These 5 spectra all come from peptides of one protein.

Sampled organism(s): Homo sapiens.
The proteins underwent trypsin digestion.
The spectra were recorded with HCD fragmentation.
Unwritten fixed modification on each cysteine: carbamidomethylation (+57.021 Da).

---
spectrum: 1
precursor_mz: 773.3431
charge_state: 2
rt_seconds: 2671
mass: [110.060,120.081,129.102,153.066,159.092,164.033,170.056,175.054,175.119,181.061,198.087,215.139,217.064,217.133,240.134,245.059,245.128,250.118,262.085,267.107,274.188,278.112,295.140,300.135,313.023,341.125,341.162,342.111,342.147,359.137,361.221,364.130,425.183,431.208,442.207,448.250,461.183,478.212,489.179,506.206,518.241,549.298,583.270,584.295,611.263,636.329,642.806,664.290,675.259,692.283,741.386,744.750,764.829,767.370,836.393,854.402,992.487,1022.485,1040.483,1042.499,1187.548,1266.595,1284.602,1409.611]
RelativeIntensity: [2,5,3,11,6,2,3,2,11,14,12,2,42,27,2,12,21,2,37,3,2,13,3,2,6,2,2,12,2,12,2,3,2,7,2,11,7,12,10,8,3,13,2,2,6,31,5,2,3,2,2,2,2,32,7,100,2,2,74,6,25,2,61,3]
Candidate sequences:
* M[Oxidation]NPFWSMSTSSVR: confident
Matched peaks:
120.081 → F immonium
159.092 → W immonium
175.119 → y1+
198.087 → b2-CH4SO+
217.133 → internal PF-CO
245.059 → b2-NH3+
245.128 → internal PF
262.085 → b2+
274.188 → y2+
295.140 → b3-CH4SO+
341.125 → b3-H2O+
342.111 → b3-NH3+
359.137 → b3+
361.221 → y3+
431.208 → internal PFW
442.207 → b4-CH4SO+
448.250 → y4+
478.212 → a4+
489.179 → b4-NH3+
506.206 → b4+
518.241 → internal PFWS
549.298 → y5+
636.329 → y6+
642.806 → y11++
664.290 → a5+
675.259 → b5-NH3+
692.283 → b5+
764.829 → precursor-NH3++
767.370 → y7+
836.393 → y8-H2O+
854.402 → y8+
1040.483 → y9+
1187.548 → y10+
1266.595 → y11-H2O+
1284.602 → y11+

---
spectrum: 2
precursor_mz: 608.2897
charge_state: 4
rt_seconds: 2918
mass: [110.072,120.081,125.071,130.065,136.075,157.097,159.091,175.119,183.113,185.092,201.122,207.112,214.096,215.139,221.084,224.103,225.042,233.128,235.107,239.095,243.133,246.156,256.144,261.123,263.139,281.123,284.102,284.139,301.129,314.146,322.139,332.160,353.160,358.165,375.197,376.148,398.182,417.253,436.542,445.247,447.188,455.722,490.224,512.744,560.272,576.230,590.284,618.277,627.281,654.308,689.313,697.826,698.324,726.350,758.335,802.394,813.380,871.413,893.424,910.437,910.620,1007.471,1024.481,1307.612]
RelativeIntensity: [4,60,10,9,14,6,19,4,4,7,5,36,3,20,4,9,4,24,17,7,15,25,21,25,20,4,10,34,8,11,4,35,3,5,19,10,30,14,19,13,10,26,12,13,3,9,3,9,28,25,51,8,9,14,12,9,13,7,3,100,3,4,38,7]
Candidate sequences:
* IEDPYAISFSPWNPSVHDEAR: confident
Matched peaks:
110.072 → H immonium
120.081 → F immonium
136.075 → Y immonium
157.097 → internal SP-CO
159.091 → W immonium
175.119 → y1+
183.113 → internal IS-H2O
185.092 → internal SP
201.122 → internal IS
207.112 → internal YA-CO
215.139 → a2+
233.128 → internal PY-CO
235.107 → internal YA
243.133 → b2+
246.156 → y2+
256.144 → internal PW-CO
261.123 → internal PY
284.139 → internal PW
301.129 → internal WN
314.146 → y5++
322.139 → internal SFS
332.160 → internal PYA
358.165 → b3+
375.197 → y3+
376.148 → internal DPY
398.182 → internal PWN
436.542 → y11+++
445.247 → internal PYAI
447.188 → internal DPYA
455.722 → y8++
490.224 → y4+
512.744 → y9++
590.284 → a5+
618.277 → b5+
627.281 → y5+
654.308 → y11++
689.313 → b6+
697.826 → y12++
698.324 → y12++ isotope
726.350 → y6+
802.394 → b7+
813.380 → y7+
871.413 → y15++
910.437 → y8+
1024.481 → y9+
1307.612 → y11+

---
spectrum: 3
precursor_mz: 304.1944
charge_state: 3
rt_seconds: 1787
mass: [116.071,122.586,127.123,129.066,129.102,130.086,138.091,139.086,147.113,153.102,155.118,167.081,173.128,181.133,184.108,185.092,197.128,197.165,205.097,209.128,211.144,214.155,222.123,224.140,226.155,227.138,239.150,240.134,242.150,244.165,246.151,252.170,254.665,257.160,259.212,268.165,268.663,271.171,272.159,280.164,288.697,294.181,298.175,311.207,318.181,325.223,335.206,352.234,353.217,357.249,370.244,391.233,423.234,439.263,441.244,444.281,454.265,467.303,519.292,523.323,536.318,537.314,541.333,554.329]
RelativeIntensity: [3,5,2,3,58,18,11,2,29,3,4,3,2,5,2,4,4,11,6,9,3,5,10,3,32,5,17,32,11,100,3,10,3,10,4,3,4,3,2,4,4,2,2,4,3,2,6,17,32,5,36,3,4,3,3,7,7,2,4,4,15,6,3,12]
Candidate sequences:
* KQLPSIPK: confident
Matched peaks:
122.586 → y2++
129.102 → y1-H2O+
130.086 → y1-NH3+
147.113 → y1+
167.081 → internal PS-H2O
185.092 → internal PS
211.144 → internal LP
214.155 → internal QL-CO
226.155 → y2-H2O+
227.138 → y2-NH3+
239.150 → b2-H2O+
240.134 → b2-NH3+
242.150 → internal QL
244.165 → y2+
257.160 → b2+
268.663 → b5-H2O++
271.171 → y5++
280.164 → internal LPS-H2O
298.175 → internal LPS
352.234 → b3-H2O+
353.217 → b3-NH3+
357.249 → y3+
370.244 → b3+
444.281 → y4+
523.323 → y5-H2O+
536.318 → b5-H2O+
541.333 → y5+
554.329 → b5+

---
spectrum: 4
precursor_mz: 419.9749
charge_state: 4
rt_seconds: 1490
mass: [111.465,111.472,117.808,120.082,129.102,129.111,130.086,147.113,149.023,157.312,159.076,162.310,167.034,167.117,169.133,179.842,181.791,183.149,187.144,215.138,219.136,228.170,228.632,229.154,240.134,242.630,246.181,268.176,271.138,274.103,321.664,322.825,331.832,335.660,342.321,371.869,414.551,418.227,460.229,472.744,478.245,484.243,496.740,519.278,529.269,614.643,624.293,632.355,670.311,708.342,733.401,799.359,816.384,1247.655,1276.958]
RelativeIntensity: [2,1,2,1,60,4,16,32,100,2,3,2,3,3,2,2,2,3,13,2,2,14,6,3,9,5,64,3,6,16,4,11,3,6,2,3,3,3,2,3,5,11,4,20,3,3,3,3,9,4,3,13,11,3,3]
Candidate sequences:
* KRSEGEEKTLTGDVK: confident
Matched peaks:
129.102 → y1-H2O+
130.086 → y1-NH3+
147.113 → y1+
159.076 → internal TG
187.144 → internal TL-CO
215.138 → internal TL
228.170 → y2-H2O+
229.154 → y2-NH3+
242.630 → b4-NH3++
246.181 → y2+
268.176 → b2-NH3+
271.138 → b5-NH3++
274.103 → internal SEG
335.660 → b6-NH3++
418.227 → y4+
472.744 → b8++
484.243 → b4-NH3+
519.278 → y5+
632.355 → y6+
670.311 → b6-NH3+
733.401 → y7+
799.359 → b7-NH3+
816.384 → b7+

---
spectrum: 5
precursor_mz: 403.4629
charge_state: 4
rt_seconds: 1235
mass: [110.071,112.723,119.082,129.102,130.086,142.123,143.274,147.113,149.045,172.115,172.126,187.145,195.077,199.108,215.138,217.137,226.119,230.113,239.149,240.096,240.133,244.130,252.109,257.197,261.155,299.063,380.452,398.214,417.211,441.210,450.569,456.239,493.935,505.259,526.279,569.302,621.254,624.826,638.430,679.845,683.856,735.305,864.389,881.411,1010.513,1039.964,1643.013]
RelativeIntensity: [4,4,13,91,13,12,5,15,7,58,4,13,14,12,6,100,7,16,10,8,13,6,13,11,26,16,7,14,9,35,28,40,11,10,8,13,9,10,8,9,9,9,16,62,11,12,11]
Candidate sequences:
* MLTQKKPEEQHNK: confident
Matched peaks:
110.071 → H immonium
129.102 → y1-H2O+
130.086 → y1-NH3+
147.113 → y1+
187.145 → internal LT-CO
215.138 → internal LT
217.137 → a2+
230.113 → internal TQ
244.130 → y2-NH3+
252.109 → internal HN
257.197 → internal KK
261.155 → y2+
398.214 → y3+
441.210 → y7++
456.239 → y11+++
493.935 → y12+++
505.259 → y8++
526.279 → y4+
569.302 → y9++
624.826 → y10-NH3++
683.856 → y11++
735.305 → internal PEEQHN
864.389 → y7-NH3+
881.411 → y7+

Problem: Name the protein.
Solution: AKT-interacting protein (AKTIP, Q9H8T0).

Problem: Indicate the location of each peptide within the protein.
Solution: MNPFWSMSTSSVR (1-13), KRSEGEEKTLTGDVK (14-28), KQLPSIPK (38-45), IEDPYAISFSPWNPSVHDEAR (230-250), MLTQKKPEEQHNK (253-265).

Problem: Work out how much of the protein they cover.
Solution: Coverage 24% (70/292 residues).